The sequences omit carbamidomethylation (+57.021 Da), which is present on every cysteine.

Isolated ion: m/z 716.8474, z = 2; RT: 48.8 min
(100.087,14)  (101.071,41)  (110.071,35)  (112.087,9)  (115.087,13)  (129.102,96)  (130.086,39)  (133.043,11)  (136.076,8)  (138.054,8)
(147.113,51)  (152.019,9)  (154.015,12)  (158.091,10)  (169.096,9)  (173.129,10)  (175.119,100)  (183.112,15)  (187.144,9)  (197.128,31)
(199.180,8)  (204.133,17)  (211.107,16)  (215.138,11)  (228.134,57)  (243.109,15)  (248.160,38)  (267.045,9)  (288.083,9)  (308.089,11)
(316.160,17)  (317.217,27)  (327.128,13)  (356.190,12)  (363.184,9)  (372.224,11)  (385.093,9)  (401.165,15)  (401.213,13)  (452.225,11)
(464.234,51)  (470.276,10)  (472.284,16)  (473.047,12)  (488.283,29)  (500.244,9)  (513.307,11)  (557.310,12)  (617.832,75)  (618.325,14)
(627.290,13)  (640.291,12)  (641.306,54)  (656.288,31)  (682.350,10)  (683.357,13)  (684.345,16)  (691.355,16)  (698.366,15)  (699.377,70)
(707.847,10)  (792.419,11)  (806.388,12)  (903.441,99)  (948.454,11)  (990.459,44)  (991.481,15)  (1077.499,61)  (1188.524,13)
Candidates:
* LNQSSPDNITDTK (confident)
Calculated monoisotopic mass: 1431.6842 Da; Cleavages seen: 10 of 12; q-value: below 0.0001; Precursor neutral mass: 1431.680 Da; Order not shown by the fragments: L1-N2, N8-I9
Fragment ions:
mz,ion
147.11,y1
248.16,y2
363.18,y3
464.23,y4
691.36,y6
806.39,y7
903.44,y8
452.23,y8^2
990.46,y9
1077.50,y10
228.13,b2
356.19,b3
129.10,y1-18
130.09,y1-17
1188.52,y11-17
211.11,b2-17
707.85,parent-18^2
327.13,internal PDN
656.29,internal PDNITD
101.07,imm(Q)

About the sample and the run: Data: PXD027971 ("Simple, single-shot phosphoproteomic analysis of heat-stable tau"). Organisms in this study: Macaca mulatta and Rattus norvegicus. Conditions of this sample: material: dorsolateral prefrontal cortex; time: 28.6 years of age; age group: aged; extract: heat-stable fraction, total lysate (unenriched). Proteins were digested with trypsin. What were the spectra measured on? Q Exactive.